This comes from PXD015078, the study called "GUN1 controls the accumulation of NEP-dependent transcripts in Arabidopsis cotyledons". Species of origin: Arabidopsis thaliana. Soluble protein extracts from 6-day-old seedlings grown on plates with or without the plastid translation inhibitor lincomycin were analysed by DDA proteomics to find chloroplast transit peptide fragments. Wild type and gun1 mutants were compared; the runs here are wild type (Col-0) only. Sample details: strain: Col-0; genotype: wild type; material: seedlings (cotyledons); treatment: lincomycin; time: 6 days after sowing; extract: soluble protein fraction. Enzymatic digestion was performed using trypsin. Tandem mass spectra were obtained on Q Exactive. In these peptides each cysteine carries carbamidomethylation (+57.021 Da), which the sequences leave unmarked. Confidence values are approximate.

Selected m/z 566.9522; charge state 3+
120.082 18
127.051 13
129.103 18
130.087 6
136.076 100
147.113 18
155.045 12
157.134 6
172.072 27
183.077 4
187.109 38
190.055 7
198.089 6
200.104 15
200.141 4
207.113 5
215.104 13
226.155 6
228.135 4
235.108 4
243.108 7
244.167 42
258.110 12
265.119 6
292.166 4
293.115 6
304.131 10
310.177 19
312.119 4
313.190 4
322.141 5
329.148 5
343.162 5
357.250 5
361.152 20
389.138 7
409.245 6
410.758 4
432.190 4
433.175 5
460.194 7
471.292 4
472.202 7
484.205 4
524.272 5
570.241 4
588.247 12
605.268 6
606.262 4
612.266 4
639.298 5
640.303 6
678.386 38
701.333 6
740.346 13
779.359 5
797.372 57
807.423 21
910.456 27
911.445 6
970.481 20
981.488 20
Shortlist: {"GNAYAQIAIGTDDVYK": "99%"}
Mods: none | Molecular formula: C75H115N19O26 | Calculated mass: 1697.8261 Da | Explained intensity: 58% | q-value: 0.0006 | Neutral mass: 1697.835 Da | Order not fixed by the main ion series: G1-N2, Y4-Q6
Marked peaks:
129.103	y1-H2O
130.087	y1-NH3
136.076	Imm-Y
147.113	y1
155.045	b2-NH3
172.072	b2
187.109	DV-CO internal
200.104	AQ internal
207.113	AY-CO internal
215.104	DV internal
235.108	AY internal
243.108	b3
292.166	y2-H2O
310.177	y2
313.190	AQI internal
409.245	y3
524.272	y4
588.247	b6-NH3
605.268	b6
639.298	y5
701.333	b7-NH3
740.346	y6
779.359	y7-H2O
797.372	y7
910.456	y8
981.488	y9